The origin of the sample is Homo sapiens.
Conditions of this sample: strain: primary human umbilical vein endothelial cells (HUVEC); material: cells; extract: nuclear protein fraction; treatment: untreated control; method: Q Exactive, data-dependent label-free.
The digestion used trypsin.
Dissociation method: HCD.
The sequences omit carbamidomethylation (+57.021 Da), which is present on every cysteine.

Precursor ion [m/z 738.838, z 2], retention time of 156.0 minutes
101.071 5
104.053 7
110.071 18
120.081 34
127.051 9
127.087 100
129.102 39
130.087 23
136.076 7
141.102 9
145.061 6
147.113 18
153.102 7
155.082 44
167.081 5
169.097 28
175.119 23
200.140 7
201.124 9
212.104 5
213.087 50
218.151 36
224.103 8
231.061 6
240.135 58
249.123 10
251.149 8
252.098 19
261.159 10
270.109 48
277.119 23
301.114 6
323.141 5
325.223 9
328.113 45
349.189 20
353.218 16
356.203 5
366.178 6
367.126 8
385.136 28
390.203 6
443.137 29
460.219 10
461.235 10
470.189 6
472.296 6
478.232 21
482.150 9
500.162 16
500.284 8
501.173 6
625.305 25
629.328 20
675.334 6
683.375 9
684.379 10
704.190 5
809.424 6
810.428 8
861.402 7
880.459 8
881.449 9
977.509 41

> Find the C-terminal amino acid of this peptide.
That is lysine (K).

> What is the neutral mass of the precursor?
1475.661 Da, i.e. (m/z − 1.00728) × 2.

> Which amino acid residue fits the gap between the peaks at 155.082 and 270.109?
A residue mass of 115.027, that of aspartate (D), matches the observed gap of 115.027.

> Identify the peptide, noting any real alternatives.
#1 GPDDDPAALFEMAK: 99%

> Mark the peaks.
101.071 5 n/a
104.053 7 immonium M
110.071 18 n/a
120.081 34 immonium F
127.051 9 n/a
127.087 100 a2
129.102 39 y1-H2O
130.087 23 y1-NH3
136.076 7 n/a
141.102 9 int PA-CO
145.061 6 n/a
147.113 18 y1
153.102 7 n/a
155.082 44 b2
167.081 5 n/a
169.097 28 int PA
175.119 23 n/a
200.140 7 y2-H2O
201.124 9 y2-NH3
212.104 5 n/a
213.087 50 int PD
218.151 36 y2
224.103 8 n/a
231.061 6 int DD
240.135 58 int PAA
249.123 10 int FE-CO
251.149 8 n/a
252.098 19 b3-H2O
261.159 10 int LF
270.109 48 b3
277.119 23 int FE
301.114 6 n/a
323.141 5 n/a
325.223 9 n/a
328.113 45 int PDD
349.189 20 y3
353.218 16 int PAAL
356.203 5 n/a
366.178 6 n/a
367.126 8 b4-H2O
385.136 28 b4
390.203 6 int LFE
443.137 29 n/a
460.219 10 y4-H2O
461.235 10 n/a
470.189 6 n/a
472.296 6 n/a
478.232 21 y4
482.150 9 b5-H2O
500.162 16 b5
500.284 8 int PAALF
501.173 6 n/a
625.305 25 y5
629.328 20 int PAALFE
675.334 6 n/a
683.375 9 n/a
684.379 10 n/a
704.190 5 n/a
809.424 6 y7
810.428 8 n/a
861.402 7 n/a
880.459 8 y8
881.449 9 n/a
977.509 41 y9

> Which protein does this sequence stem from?
Sacsin (SACS, Q9NZJ4), residues 1784 to 1797.

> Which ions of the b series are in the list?
b2, b3, b4 and b5.